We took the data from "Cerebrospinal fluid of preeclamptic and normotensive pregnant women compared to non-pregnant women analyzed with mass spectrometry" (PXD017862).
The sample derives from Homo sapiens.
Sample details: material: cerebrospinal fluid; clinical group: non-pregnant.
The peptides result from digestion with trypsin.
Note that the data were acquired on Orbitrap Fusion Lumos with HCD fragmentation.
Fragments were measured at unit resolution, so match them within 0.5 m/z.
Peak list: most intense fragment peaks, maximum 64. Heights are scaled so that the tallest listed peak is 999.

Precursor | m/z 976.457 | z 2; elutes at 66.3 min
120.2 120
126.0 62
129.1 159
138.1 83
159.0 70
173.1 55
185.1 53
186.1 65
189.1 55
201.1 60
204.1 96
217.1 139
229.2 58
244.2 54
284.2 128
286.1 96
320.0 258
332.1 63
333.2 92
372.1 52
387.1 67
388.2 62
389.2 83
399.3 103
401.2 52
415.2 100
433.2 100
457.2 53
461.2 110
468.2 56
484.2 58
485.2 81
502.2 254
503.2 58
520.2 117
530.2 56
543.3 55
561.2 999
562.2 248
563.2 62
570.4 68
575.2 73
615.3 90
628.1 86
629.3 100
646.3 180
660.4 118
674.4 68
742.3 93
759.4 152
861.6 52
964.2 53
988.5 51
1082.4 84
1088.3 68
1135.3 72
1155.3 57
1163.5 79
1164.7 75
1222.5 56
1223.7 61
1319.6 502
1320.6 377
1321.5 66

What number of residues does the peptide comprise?
It has 18 residues.

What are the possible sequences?
#1 TDCLSLPSFENAIPMGEK 98%

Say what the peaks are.
- imm F, 120.2
- y1-H2O, 129.1
- a2, 189.1
- b2, 217.1
- b3, 320.0
- y3, 333.2
- b4-H2O, 415.2
- b4, 433.2
- b5-H2O, 502.2
- b5-H2O isotope, 503.2
- b5, 520.2
- y5-H2O, 543.3
- y5, 561.2
- y5 isotope, 562.2
- b6-H2O, 615.3
- y12(2+), 660.4
- y6, 674.4
- y9, 988.5
- y11, 1222.5
- y12, 1319.6
- y12 isotope, 1320.6